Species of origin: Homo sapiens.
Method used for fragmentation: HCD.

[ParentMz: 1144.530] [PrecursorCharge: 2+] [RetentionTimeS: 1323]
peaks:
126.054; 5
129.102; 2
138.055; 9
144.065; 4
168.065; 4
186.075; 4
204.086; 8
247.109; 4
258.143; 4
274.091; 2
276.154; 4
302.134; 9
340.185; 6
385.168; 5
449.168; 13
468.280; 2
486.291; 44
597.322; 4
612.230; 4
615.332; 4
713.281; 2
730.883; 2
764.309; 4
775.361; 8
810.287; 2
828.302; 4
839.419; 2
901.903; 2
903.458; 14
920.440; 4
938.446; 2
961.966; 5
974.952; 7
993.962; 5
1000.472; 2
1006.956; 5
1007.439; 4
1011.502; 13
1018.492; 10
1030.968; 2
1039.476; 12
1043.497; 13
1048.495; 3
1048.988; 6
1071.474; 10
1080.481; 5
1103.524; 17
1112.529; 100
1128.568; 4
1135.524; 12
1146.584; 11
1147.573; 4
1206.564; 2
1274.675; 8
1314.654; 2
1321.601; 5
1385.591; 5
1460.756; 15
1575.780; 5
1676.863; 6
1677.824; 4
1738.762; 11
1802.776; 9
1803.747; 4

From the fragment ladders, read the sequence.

A neutral mass of 2287.045 Da follows from the precursor at m/z 1144.530 with charge 2+.

y series, read from the C-terminus, starting from water plus a proton (19.018):
y2 276.154: +257.136 = a gap that may be A + W, or E + K, or R + T (this step gives no order)
y4 486.291: +210.137 = a gap that may be L/I + P (this step gives no order)
y5 615.332: +129.041 = E
y6 775.361: +160.029 = C(+57.02)
y7 903.458: +128.097 = K
y8 1018.492: +115.034 = D
y9 1146.584: +128.092 = K
y10 1274.675: +128.091 = K
y11 1460.756: +186.081 = W
y12 1575.780: +115.024 = D
MH+ - last y ion: 712.27 = residues not identified by this step

b series from the N-terminal end, starting value H+ (1.007):
b? 302.134: +301.127 = residues not identified by this step
b? 449.168: +147.034 = M(+15.99)
b? 612.230: +163.062 = Y
b? 713.281: +101.051 = T
b? 828.302: +115.021 = D
b? 1385.591: +557.289 = residues not identified by this step
b? 1802.776: +417.185 = residues not identified by this step

The steps fix [gap 301.127]M[+15.9949]YTDWKKDKC[+57.0215]E[gap 210.137][gap 257.136], where a mass stands for residues that they leave open.

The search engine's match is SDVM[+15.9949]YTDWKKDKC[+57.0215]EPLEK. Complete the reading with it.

301.127 = SDV (calculated 301.127)
210.137 = PL (calculated 210.137)
257.136 = EK (calculated 257.138)
Calculated mass 2287.050 Da; observed 2287.045 Da.

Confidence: very high
Peak assignments:
m/z 129.102: y1-18
m/z 247.109: VM[+15.9949] internal
m/z 258.143: y2-18
m/z 276.154: y2
m/z 302.134: b3
m/z 340.185: EPL internal
m/z 385.168: b4-64
m/z 449.168: b4
m/z 468.280: y4-18
m/z 486.291: y4
m/z 597.322: y5-18
m/z 612.230: b5
m/z 615.332: y5
m/z 713.281: b6
m/z 730.883: y11^2+
m/z 764.309: b7-64
m/z 775.361: y6
m/z 810.287: b7-18
m/z 828.302: b7
m/z 901.903: b14^2+
m/z 903.458: y7
m/z 920.440: y14^2+
m/z 961.966: y15-64^2+
m/z 993.962: y15^2+
m/z 1000.472: y8-18
m/z 1006.956: b16^2+
m/z 1011.502: y16-64^2+
m/z 1018.492: y8
m/z 1043.497: y16^2+
m/z 1071.474: b17^2+
m/z 1112.529: p-64^2+
m/z 1128.568: y9-18
m/z 1135.524: p-18^2+
m/z 1146.584: y9
m/z 1274.675: y10
m/z 1321.601: b11-64
m/z 1385.591: b11
m/z 1460.756: y11
m/z 1575.780: y12
m/z 1738.762: b14-64
m/z 1802.776: b14